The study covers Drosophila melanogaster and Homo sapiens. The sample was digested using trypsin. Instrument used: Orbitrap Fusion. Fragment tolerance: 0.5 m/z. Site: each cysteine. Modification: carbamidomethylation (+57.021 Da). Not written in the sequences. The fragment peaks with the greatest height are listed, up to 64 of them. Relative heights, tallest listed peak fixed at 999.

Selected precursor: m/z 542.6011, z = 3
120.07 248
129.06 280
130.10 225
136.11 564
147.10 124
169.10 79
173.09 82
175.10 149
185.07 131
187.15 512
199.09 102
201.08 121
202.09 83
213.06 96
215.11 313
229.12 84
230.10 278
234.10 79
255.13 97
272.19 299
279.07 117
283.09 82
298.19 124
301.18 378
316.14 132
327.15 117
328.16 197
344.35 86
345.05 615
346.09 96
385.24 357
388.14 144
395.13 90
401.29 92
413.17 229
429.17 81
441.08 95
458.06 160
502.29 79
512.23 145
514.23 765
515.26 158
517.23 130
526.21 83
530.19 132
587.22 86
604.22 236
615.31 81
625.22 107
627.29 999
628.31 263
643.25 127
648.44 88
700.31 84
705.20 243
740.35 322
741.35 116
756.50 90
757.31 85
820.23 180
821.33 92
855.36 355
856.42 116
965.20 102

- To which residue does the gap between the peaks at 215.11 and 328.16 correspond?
  The difference is 113.05, which corresponds to leucine or isoleucine (L/I), residue mass 113.08.

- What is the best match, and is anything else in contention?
  1) TLLSDIYDTSESPGK, 0.99

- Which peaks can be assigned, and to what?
  y(1)-H2O 129.06, imm. Y 136.11, y(1) 147.10, a(2) 187.15, b(2) 215.11, y(3)-H2O 283.09, y(3) 301.18, b(3) 328.16, y(4) 388.14, a(5) 502.29, b(5)-H2O or b(9)++ 512.23, y(5) 517.23, b(5) 530.19, y(6)-NH3 587.22, y(6) 604.22, a(6) 615.31, b(6) 643.25, y(7) 705.20, b(14)++ 740.35, y(8) 820.23, y(8) iso1 821.33

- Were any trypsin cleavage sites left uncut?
  It has none.

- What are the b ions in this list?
  b2, b3, b5, b6 and b14.

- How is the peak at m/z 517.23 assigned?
  The ion at m/z 517.23 is y(5), corresponding to the last 5 residues (ESPGK), charge 1+.

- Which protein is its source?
  ATP-dependent RNA helicase p62 (Rm62, P19109, Drosophila melanogaster), residues 518 to 532 (shared; other genes: 1).